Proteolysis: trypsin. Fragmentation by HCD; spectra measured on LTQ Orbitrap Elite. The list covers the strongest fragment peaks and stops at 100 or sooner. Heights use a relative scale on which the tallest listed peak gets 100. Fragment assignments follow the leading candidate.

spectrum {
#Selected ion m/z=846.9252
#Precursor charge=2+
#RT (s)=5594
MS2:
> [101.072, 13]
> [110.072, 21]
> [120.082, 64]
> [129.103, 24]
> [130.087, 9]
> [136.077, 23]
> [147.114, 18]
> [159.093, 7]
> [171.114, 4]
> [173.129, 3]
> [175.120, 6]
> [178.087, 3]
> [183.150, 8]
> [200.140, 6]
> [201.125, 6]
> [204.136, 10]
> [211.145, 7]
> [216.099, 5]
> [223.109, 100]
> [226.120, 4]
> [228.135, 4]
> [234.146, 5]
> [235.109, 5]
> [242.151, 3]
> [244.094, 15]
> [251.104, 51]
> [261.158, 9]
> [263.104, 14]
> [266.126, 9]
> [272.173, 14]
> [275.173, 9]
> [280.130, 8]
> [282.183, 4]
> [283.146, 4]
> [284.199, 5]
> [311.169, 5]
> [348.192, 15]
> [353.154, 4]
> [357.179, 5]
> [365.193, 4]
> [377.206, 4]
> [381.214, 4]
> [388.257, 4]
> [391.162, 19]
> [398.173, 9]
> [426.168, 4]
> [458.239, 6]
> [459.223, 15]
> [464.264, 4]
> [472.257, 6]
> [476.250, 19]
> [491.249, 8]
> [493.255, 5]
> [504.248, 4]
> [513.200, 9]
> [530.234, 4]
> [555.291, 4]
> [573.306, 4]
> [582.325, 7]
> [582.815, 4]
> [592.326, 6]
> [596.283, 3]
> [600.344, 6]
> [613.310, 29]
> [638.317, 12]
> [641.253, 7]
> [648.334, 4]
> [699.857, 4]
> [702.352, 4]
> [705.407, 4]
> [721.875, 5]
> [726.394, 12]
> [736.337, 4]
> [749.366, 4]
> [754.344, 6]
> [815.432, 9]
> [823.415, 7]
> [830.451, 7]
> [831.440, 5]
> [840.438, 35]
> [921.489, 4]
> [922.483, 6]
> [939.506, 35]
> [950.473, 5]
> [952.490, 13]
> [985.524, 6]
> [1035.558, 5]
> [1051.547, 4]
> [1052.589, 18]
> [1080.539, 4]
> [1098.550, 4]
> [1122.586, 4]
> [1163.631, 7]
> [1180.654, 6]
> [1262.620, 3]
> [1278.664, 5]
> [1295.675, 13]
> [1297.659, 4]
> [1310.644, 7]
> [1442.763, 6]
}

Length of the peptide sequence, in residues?
14 residues.

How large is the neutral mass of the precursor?
Mass (neutral) 1691.836 Da, computed as (m/z − 1.00728) × 2.

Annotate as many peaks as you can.
101.07 → Imm-Q
110.07 → Imm-H
120.08 → Imm-F
129.10 → y1-H2O
130.09 → y1-NH3
136.08 → Imm-Y
147.11 → y1
200.14 → int(NL-CO)
216.10 → int(QS)
223.11 → a2
228.14 → int(NL)
235.11 → int(FD-CO)
242.15 → int(QL)
244.09 → int(DQ)
251.10 → b2
261.16 → y2
263.10 → int(FD)
266.13 → int(HQ)
348.19 → y3
357.18 → int(DQL)
365.19 → int(NLH)
391.16 → int(FDQ)
398.17 → b3
426.17 → int(YFD)
458.24 → y4-H2O
459.22 → y4-NH3
464.26 → int(VNLH)
476.25 → y4
493.26 → int(NLHQ)
504.25 → int(FDQL)
513.20 → b4
596.28 → y5-NH3
613.31 → y5
641.25 → b5
648.33 → y11^2+
721.88 → y12^2+
726.39 → y6
736.34 → b6-H2O
754.34 → b6
823.42 → y7-NH3
840.44 → y7
921.49 → y8-H2O
922.48 → y8-NH3
939.51 → y8
1035.56 → y9-NH3
1052.59 → y9
1080.54 → b9
1163.63 → y10-NH3
1180.65 → y10
1278.66 → y11-NH3
1295.68 → y11
1442.76 → y12

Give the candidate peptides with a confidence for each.
SYFDQLVNLHQSNK (prob. 99%)

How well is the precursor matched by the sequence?
The deviation from the calculated m/z of 846.9206 is +5.4 ppm.